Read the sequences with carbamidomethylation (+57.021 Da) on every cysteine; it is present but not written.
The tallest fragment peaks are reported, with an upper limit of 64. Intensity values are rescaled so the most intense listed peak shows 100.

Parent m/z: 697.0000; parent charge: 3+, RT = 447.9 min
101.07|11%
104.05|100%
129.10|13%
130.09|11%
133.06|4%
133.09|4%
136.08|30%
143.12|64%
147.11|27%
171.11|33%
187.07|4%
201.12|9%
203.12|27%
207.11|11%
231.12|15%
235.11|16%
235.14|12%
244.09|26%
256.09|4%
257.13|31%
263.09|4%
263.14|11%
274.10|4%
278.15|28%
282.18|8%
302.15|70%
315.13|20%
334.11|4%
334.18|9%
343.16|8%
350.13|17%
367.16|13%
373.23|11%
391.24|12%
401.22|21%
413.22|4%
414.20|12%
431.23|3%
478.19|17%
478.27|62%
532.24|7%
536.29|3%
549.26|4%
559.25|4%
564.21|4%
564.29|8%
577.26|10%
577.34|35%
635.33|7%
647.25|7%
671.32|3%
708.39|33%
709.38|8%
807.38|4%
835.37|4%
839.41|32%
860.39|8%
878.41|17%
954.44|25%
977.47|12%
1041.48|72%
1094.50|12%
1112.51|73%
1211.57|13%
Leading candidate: GLMVYAN(+0.98)QVASDMMVSLMK
Certainty: 0.70
Alternative assignments: GLMVYANQ(+0.98)VASDMMVSLMK 0.30
Protein's organism: Homo sapiens | Measured neutral mass: 2087.978 Da
Peak identities for the leading candidate: imm(Q) 101.07, imm(M) 104.05, y1-H2O 129.10, y1-NH3 130.09, imm(Y) 136.08, a2 143.12, y1 147.11, b2 171.11, int AN(+0.98) 187.07, int SL 201.12, int MV-CO 203.12, int YA-CO 207.11, int MV 231.12, int YA 235.11, int VY-CO 235.14, int N(+0.98)Q 244.09, int ASD-H2O 256.09, int MM 263.09, int VY 263.14, int ASD 274.10, y2 278.15, b3 302.15, int AN(+0.98)Q 315.13, int SDM 334.11, int VYA 334.18, int N(+0.98)QV 343.16, int YAN(+0.98) 350.13, y3-H2O 373.23, y3 391.24, b4 401.22, int AN(+0.98)QV 414.20, int MVSL 431.23, int YAN(+0.98)Q 478.19, y4 478.27, a5 536.29, b5 564.29, y5 577.34, b6 635.33, y6 708.39, y7 839.41, b8-H2O 860.39, b8 878.41, y8 954.44, b9 977.47, y9 1041.48, y10-H2O 1094.50, y10 1112.51, y11 1211.57

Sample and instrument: Source organism: Homo sapiens. Recorded for this sample: material: ejaculated spermatozoa. The protein sample was treated with trypsin for digestion. The spectra were recorded with HCD fragmentation.